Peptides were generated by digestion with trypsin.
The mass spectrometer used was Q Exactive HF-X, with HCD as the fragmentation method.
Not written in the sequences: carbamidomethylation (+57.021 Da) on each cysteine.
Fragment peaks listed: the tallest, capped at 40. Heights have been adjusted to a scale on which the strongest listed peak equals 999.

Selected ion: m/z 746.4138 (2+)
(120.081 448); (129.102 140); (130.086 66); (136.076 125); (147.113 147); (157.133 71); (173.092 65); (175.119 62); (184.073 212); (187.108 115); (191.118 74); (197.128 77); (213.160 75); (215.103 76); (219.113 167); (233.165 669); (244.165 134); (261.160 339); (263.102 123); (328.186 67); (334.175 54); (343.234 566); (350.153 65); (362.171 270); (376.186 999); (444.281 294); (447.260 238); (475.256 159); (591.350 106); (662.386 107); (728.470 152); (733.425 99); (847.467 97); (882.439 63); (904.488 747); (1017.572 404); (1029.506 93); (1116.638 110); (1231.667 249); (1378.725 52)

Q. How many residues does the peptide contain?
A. Peptide length = 14 residues.

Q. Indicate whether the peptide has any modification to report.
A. No, nothing to report.

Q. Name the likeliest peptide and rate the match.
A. IFDVLGNAAFTPVK
Probability: 99%

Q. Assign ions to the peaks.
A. 147.11 -> y1, 343.23 -> y3, 444.28 -> y4, 591.35 -> y5, 662.39 -> y6, 733.43 -> y7, 847.47 -> y8, 904.49 -> y9, 1017.57 -> y10, 1116.64 -> y11, 1231.67 -> y12, 1378.73 -> y13, 261.16 -> b2, 376.19 -> b3, 475.26 -> b4, 129.10 -> y1-18, 130.09 -> y1-17, 233.17 -> a2, 447.26 -> a4, 187.11 -> int DV-28, 191.12 -> int AF-28, 197.13 -> int PV, 213.16 -> int VL, 215.10 -> int DV, 219.11 -> int AF, 263.10 -> int FD, 328.19 -> int DVL, 362.17 -> int FDV, 120.08 -> immonium F

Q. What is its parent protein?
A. Probable het-c2 protein (A0A0F7SK21), residues 38 to 51.